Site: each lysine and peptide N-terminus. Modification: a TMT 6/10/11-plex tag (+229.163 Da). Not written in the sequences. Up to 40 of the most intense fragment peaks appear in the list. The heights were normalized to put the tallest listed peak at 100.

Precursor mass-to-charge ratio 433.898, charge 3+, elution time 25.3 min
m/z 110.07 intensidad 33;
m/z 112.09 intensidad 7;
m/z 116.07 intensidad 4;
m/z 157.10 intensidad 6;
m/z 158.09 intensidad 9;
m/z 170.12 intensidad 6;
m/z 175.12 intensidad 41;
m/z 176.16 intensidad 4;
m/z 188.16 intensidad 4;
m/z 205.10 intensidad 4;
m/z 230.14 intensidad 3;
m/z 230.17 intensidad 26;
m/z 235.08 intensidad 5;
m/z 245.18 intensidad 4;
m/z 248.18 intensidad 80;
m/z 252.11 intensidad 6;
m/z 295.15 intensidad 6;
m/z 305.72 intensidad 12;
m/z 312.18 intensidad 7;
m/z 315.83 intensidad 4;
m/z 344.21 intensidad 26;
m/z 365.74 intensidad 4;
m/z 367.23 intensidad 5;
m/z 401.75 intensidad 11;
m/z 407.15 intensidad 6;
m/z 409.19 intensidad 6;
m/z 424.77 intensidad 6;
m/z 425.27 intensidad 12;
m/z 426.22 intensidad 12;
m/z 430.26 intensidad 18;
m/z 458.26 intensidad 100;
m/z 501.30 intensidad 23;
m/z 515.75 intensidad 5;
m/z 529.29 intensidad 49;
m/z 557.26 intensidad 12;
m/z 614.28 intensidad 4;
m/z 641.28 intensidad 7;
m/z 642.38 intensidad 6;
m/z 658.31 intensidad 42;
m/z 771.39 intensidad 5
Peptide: NNAITMNHR, confident
Chemical formula: C50[13C]4H91N18[15N]O16S | Share of listed intensity explained: 71% | Bond coverage: 8 of 8 | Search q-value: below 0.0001 | Source protein: Nebulin (NEB, F6U1P4) | Location: 2709-2717 | Organism: Equus caballus | Precursor neutral mass: 1298.672 Da
Interpreted peaks:
mz,ion
110.07,imm H
112.09,imm R-NH3
158.09,y1-NH3
175.12,y1
205.10,y3-NH3++
230.17,intact tag
252.11,int NH
295.15,y2-NH3
312.18,y2
344.21,b1
409.19,y3-NH3
426.22,y3
430.26,a2
458.26,b2
501.30,a3
529.29,b3
557.26,y4
641.28,y5-NH3
642.38,b4
658.31,y5
771.39,y6

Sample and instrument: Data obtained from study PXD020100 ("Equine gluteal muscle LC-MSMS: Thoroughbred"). Sampled organism(s): Equus caballus. Enzyme used for proteolysis: trypsin. Instrument = Q Exactive HF.